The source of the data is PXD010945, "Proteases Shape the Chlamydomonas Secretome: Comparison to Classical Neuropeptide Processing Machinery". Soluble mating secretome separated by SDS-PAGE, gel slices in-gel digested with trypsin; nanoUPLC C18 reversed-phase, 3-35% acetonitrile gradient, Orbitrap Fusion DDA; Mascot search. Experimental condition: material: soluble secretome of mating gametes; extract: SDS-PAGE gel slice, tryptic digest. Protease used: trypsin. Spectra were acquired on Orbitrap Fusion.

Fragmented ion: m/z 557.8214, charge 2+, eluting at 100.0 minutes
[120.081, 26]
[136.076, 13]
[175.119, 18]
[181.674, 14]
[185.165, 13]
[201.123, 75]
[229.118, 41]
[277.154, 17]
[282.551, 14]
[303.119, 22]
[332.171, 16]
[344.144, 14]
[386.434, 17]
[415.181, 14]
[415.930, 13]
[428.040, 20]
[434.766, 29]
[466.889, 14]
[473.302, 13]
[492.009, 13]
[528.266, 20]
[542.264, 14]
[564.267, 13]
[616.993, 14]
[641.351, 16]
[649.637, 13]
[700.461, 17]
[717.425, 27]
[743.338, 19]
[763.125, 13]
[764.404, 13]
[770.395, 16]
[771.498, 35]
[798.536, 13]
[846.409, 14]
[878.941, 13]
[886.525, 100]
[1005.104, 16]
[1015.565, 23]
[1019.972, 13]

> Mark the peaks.
- a2, 201.123
- b2, 229.118
- b3, 344.144
- b4, 415.181
- b5, 528.266
- y6, 700.461
- y7, 771.498
- y8, 886.525
- y9, 1015.565

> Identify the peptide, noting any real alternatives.
  VEDALDLLVK 99%

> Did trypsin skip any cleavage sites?
No missed sites.

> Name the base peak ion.
The peak at m/z 886.525 is the ion y8, which here means the last 8 residues (DALDLLVK), charge 1+.

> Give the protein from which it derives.
Protein kinase domain-containing protein (CHLRE_10g431950v5, A0A2K3D9X3), residues 125 to 134.

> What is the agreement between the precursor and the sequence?
Calculated m/z: 557.8213; error: +0.1 ppm.